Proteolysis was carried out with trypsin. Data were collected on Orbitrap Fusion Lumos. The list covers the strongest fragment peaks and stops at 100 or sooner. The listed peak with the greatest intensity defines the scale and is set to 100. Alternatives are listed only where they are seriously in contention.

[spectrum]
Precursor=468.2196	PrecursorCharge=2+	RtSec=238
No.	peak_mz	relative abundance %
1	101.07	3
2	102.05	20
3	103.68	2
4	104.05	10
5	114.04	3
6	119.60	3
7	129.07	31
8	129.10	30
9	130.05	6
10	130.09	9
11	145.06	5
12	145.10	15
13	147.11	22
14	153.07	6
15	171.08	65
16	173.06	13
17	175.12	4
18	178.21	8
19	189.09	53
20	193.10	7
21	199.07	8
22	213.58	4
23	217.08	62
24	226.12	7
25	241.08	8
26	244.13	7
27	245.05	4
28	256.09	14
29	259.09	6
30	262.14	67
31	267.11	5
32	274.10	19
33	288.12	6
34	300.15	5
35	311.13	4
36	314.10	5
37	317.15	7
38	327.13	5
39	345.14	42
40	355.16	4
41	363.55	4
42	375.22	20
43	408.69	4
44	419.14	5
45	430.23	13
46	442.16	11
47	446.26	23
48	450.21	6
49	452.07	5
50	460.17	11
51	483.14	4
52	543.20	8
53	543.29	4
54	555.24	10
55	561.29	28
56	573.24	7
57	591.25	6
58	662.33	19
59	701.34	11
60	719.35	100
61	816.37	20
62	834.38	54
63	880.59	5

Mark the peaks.
147.11 y1 +K
262.14 y2 +D
375.22 y3 +I
446.26 y4 +A
561.29 y5 +D
662.33 y6 +T
719.35 y7 +G
834.38 y8 +D
217.08 b2 +TD
274.10 b3 +G
129.10 y1-H2O
130.09 y1-NH3
244.13 y2-H2O
701.34 y7-H2O
816.37 y8-H2O
408.69 y8-H2O++
199.07 b2-H2O
256.09 b3-H2O
543.20 b6-H2O
189.09 a2
145.06 int. DG-CO
173.06 int. DG
288.12 int. TDA
300.15 int. DAI
345.14 int. GTDA

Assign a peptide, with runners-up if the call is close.
TDGTDAIDK (99%)

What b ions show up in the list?
b2 and b3.

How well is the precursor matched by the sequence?
The calculated m/z equals 468.2195; accordingly, the error equals +0.3 ppm.

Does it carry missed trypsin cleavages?
There are none.

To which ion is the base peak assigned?
The peak at m/z 719.35 is y7: the last 7 residues (GTDAIDK), charge 1+.